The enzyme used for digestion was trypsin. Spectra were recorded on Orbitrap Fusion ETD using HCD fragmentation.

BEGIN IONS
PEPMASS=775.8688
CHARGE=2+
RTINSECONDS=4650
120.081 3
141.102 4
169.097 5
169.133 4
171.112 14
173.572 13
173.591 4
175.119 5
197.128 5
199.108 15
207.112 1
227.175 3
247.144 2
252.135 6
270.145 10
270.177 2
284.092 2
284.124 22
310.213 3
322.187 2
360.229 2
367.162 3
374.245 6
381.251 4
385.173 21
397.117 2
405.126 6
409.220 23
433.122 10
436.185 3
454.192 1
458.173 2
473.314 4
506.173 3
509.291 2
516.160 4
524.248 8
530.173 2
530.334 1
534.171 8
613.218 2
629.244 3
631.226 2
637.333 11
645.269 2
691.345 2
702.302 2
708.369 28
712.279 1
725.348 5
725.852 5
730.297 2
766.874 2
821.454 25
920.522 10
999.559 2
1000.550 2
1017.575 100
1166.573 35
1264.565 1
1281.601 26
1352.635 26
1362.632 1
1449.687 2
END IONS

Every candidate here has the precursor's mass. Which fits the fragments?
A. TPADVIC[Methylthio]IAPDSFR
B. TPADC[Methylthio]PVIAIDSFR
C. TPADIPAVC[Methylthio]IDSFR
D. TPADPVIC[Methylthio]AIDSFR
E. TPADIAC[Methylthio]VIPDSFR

B, i.e. TPADC[Methylthio]PVIAIDSFR.

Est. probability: 99%
Assignments:
- y9, 1017.575
- y10, 1166.573
- y6, 708.369
- y11, 1281.601
- y12, 1352.635
- y7, 821.454
- y3, 409.220
- int. PAD, 284.124
- b4, 385.173
- b2, 199.108
- a2, 171.112
- y5, 637.333
- y8, 920.522
- int. PADC[Methylthio], 433.122
- b3, 270.145
- b5, 534.171
- y4, 524.248
- b3-H2O, 252.135
- int. PA, 169.097
- y1, 175.119
- int. PV, 197.128
- y13^2+ 13C, 725.852
- y13^2+, 725.348
- int. PV-CO, 169.133
- b5-H2O, 516.160
- int. PA-CO, 141.102
- int. PVIA, 381.251
- a5, 506.173
- b4-H2O, 367.162
- immonium F, 120.081
- int. PADC[Methylthio]PV, 629.244
- int. PVI, 310.213
- y9^2+, 509.291
- b7, 730.297
- b6, 631.226
- int. PADC[Methylthio]P, 530.173
- y9-NH3, 1000.550
- y13, 1449.687
- y6-NH3, 691.345
- y9-H2O, 999.559
- precursor-H2O^2+, 766.874
- y2, 322.187
- b6-H2O, 613.218
- a7, 702.302
- y11-NH3, 1264.565
- b7-H2O, 712.279